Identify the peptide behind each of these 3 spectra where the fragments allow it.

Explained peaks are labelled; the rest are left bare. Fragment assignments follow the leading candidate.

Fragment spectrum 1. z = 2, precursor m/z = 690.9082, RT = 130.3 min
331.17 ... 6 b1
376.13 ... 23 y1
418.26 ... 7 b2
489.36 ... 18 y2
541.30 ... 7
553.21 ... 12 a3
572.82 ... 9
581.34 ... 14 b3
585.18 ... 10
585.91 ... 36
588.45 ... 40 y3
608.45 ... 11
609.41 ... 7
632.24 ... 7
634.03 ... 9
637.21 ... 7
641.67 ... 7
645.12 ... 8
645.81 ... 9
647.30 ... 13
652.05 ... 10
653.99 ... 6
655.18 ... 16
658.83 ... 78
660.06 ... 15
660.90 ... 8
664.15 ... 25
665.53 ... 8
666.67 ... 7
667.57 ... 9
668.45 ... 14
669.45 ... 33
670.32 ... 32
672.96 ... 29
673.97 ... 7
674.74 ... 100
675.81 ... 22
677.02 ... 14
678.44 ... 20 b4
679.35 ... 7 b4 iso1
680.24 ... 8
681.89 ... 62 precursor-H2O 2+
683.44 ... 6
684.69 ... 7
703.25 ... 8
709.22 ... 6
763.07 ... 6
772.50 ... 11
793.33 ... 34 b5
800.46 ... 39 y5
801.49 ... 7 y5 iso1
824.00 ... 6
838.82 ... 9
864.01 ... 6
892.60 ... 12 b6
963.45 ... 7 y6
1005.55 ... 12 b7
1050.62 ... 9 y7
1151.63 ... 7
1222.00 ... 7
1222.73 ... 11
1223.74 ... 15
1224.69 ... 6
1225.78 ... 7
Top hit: [+229.1629]-TSYPDVLK[+229.1629], almost certain, 99%
Theoretical neutral mass: 1379.8066 Da
Precursor error: -3.4 ppm
Bonds covered: 7 of 7
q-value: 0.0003
Observed mass: 1379.802 Da
Peptide ends: one end was not made by the enzyme
Order not fixed by the main ion series: none

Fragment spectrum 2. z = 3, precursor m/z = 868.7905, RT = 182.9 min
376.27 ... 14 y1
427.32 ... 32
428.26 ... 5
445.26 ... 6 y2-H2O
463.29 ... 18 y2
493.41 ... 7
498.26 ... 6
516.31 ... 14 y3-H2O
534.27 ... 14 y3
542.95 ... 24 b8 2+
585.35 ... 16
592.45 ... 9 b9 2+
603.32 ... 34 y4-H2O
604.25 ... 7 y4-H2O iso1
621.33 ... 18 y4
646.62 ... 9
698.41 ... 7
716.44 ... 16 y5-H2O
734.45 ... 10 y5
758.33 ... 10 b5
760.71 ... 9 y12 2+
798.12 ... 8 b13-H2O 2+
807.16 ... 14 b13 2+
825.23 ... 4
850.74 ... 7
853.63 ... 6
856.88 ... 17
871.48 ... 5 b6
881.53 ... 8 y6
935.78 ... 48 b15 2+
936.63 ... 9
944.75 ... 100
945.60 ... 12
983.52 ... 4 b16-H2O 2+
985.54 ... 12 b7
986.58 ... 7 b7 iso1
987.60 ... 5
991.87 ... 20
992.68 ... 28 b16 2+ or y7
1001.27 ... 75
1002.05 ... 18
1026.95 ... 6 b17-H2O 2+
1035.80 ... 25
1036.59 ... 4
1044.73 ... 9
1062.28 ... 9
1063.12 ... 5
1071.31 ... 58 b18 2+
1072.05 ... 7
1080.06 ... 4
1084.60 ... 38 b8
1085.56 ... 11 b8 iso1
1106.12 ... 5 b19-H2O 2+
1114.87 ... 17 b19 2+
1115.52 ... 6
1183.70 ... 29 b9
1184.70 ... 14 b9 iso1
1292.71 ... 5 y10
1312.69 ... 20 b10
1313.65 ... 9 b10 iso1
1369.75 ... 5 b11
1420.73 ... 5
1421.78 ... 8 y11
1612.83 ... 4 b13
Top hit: [+229.1629]-LGEDNINVVEGNEQ[-17.0265]FISASK[+229.1629], about even, 60%; alternatively [+229.1629]-LGEDNINVVEGN[-17.0265]EQFISASK[+229.1629], less likely, 25%
Observed mass: 2603.350 Da

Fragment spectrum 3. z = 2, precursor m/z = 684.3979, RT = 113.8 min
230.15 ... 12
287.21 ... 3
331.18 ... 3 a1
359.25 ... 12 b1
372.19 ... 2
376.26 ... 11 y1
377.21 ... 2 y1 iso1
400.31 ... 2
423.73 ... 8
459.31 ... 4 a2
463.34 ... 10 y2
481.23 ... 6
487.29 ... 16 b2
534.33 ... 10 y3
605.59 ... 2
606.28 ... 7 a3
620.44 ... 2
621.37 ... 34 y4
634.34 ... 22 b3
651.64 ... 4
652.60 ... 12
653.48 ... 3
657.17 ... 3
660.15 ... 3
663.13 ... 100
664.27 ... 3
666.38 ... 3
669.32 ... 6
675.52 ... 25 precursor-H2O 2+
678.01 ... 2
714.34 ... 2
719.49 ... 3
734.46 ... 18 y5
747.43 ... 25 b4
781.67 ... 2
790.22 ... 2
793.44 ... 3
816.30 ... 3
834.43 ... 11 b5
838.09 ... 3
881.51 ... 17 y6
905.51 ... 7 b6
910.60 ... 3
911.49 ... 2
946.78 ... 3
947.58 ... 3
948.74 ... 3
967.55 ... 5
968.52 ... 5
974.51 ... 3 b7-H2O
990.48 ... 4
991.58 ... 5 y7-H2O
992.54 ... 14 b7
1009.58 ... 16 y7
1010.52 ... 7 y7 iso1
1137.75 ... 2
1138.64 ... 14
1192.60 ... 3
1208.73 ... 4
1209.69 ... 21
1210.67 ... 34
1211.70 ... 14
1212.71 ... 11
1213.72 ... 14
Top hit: [+229.1629]-EQFISASK[+229.1629], almost certain, 99%
Theoretical neutral mass: 1366.7862 Da
Precursor error: -3.6 ppm
Bonds covered: 7 of 7
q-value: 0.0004
Observed mass: 1366.781 Da
Peptide ends: one end was not made by the enzyme
Order not fixed by the main ion series: none

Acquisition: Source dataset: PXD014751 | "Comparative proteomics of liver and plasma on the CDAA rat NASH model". Species: Rattus norvegicus. Sample details: strain: Han Wistar (RjHan:WI); time: 12 weeks on diet; diet: CDAA and CSAA animals mixed in one TMT plex. Peptides were produced with trypsin as the protease. The mass spectrometer used was Orbitrap Fusion Lumos, with CID as the fragmentation method. Expect fragment mass errors of up to 0.5 m/z.